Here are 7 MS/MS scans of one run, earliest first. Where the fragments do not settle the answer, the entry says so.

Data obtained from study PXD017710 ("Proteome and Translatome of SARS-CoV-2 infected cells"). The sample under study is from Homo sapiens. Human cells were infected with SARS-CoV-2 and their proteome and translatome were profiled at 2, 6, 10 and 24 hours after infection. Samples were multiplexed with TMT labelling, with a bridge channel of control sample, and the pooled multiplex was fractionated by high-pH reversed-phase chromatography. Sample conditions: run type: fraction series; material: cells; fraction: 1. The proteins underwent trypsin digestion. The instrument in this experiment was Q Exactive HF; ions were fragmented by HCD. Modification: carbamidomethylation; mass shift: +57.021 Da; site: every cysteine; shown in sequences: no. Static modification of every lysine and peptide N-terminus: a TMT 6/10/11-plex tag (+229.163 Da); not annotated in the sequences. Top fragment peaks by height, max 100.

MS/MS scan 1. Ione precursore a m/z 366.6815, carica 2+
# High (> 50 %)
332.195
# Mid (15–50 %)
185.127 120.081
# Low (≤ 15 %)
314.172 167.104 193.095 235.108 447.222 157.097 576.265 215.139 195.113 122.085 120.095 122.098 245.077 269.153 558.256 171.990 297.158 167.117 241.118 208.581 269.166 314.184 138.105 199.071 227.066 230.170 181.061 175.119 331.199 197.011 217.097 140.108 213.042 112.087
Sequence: unassigned

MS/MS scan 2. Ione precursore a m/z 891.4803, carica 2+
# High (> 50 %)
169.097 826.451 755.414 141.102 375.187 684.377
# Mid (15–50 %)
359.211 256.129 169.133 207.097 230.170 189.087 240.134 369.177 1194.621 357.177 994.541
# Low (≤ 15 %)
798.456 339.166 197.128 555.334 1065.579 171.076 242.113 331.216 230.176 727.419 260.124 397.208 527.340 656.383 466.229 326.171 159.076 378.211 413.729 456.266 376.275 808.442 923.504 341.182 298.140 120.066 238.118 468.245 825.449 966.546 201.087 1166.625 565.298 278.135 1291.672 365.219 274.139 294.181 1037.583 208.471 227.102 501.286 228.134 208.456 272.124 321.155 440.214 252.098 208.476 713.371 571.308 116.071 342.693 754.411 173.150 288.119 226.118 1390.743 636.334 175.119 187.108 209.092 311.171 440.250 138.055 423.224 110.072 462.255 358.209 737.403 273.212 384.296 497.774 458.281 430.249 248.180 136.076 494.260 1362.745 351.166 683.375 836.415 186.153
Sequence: not identified

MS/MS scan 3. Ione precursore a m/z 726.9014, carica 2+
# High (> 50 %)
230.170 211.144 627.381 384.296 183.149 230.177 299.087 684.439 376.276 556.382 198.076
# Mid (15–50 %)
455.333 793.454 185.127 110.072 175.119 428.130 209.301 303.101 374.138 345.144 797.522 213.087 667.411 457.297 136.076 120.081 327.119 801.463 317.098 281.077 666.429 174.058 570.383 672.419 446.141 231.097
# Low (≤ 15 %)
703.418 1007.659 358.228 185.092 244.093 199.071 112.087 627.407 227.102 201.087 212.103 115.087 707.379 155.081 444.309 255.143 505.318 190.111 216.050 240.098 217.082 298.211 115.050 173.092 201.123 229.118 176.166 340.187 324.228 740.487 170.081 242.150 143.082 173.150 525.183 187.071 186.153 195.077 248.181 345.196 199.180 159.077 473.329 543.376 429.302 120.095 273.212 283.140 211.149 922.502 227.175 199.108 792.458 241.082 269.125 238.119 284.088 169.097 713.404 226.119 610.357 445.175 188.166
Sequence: none found

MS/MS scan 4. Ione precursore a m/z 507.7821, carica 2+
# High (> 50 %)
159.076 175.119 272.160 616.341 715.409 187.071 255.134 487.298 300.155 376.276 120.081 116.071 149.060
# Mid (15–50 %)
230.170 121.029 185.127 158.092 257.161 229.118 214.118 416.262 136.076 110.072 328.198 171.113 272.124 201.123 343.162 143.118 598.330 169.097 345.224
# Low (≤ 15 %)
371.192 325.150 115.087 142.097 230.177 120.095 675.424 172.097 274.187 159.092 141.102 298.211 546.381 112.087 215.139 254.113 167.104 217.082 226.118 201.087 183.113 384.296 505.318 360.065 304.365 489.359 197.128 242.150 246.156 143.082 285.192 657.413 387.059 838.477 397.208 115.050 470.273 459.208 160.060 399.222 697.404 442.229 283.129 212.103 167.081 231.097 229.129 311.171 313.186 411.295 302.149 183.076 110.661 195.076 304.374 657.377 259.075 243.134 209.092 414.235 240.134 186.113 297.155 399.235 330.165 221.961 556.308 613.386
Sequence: none found

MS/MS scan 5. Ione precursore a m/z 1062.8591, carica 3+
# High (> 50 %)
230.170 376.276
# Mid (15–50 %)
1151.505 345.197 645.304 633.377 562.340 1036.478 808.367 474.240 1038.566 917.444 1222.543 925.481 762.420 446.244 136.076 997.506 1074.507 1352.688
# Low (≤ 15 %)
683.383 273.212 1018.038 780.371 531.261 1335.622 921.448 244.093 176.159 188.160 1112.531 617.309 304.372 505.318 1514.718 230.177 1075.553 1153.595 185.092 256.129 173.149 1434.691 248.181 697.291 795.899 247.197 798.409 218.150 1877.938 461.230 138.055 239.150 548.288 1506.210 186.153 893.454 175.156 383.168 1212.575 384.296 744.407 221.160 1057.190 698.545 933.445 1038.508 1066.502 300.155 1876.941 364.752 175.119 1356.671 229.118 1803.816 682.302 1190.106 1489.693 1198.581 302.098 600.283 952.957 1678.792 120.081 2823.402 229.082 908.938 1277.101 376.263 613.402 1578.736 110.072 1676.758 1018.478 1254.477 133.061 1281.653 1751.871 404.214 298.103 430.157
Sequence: unassigned

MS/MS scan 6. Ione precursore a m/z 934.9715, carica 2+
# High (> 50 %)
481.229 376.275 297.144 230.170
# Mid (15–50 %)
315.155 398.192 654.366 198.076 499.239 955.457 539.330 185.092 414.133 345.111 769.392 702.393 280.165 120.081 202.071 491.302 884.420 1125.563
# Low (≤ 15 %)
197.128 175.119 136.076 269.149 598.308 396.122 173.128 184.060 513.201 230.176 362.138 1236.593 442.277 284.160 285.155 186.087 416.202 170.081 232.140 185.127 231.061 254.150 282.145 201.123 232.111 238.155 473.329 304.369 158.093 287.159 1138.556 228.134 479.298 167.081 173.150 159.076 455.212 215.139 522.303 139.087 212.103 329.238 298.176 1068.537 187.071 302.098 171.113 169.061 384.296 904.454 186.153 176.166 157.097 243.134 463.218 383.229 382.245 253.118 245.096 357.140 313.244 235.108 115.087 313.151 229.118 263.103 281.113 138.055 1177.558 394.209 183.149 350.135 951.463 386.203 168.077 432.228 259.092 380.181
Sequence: unknown

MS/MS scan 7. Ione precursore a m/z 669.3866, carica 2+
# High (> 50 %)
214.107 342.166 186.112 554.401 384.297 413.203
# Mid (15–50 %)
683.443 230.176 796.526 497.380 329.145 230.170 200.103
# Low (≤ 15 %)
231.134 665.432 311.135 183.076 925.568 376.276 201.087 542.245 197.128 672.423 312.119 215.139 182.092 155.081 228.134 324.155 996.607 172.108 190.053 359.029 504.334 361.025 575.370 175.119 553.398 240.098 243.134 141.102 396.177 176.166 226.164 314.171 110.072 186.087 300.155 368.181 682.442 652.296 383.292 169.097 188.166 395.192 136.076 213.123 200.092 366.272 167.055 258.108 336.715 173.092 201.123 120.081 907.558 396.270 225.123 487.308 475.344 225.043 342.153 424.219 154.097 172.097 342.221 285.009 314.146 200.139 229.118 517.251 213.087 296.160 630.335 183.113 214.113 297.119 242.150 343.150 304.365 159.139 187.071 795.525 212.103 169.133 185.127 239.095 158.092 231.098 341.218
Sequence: no reliable match